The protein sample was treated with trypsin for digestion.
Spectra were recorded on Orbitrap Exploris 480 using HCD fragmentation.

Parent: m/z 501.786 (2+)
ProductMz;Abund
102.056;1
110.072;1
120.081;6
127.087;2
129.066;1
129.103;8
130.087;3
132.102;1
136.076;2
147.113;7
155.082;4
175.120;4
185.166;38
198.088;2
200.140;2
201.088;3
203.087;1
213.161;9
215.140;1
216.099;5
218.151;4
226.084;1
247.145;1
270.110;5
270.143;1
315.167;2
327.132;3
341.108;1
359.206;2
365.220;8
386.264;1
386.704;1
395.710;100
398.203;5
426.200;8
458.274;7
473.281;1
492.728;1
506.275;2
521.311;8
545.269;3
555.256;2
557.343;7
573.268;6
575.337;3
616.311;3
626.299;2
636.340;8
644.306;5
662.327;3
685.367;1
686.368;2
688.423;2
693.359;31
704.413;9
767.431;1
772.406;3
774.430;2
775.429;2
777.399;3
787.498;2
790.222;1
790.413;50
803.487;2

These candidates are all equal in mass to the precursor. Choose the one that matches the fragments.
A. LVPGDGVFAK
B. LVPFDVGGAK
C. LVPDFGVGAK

The answer is A. Matched b and y ions per candidate: 9 for A, 6 for B and 6 for C.

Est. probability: 0.99
Assignments:
120.081 immonium F
127.087 PG-CO internal
129.103 y1-H2O
130.087 y1-NH3
147.113 y1
155.082 PG internal
185.166 a2
200.140 y2-H2O
213.161 b2
218.151 y2
247.145 VF internal
270.110 PGD internal
327.132 PGDG internal
365.220 y3
386.704 y8-H2O^2
395.710 y8^2
426.200 PGDGV internal
521.311 y5
573.268 PGDGVF internal
636.340 y6
693.359 y7
772.406 y8-H2O
790.413 y8
Likely also present: EAVFVVSPR [z=2] - y1 175.120, b2 201.088, y3 359.206, y4 458.274, y5 557.343, y6 704.413